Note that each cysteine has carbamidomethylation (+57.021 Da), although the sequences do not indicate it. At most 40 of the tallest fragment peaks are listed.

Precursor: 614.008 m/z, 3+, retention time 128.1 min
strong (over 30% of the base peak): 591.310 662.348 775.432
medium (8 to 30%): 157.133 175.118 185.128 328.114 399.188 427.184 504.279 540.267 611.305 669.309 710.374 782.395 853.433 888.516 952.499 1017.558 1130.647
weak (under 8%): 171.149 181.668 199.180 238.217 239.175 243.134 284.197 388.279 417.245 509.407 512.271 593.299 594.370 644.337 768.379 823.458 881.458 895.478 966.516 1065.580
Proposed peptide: LAVPDDVLELIASSIER (99%)
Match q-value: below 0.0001
Species: Mycobacterium tuberculosis
Stretches of unproven order: L1-A2, P4-D6, I15-E16
Peak annotations: y1 = 175.118; y3 = 417.245; y4 = 504.279; y5 = 591.310; y6 = 662.348; y7 = 775.432; y8 = 888.516; y9 = 1017.558; y10 = 1130.647; b2 = 185.128; b3 = 284.197; b6 = 611.305; b7 = 710.374; b8 = 823.458; b9 = 952.499; b10 = 1065.580; y6-H2O = 644.337; b6-H2O = 593.299; a2 = 157.133; LE internal = 243.134; PDD internal = 328.114; VPDD internal = 427.184; PDDVL internal = 540.267; PDDVLE internal = 669.309

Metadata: The sample was obtained from Mycobacterium tuberculosis H37Rv. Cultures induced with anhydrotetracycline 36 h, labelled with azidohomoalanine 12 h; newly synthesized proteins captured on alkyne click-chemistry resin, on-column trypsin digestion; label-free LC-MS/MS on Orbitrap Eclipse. The sample was digested using trypsin. Data acquired on Orbitrap Eclipse.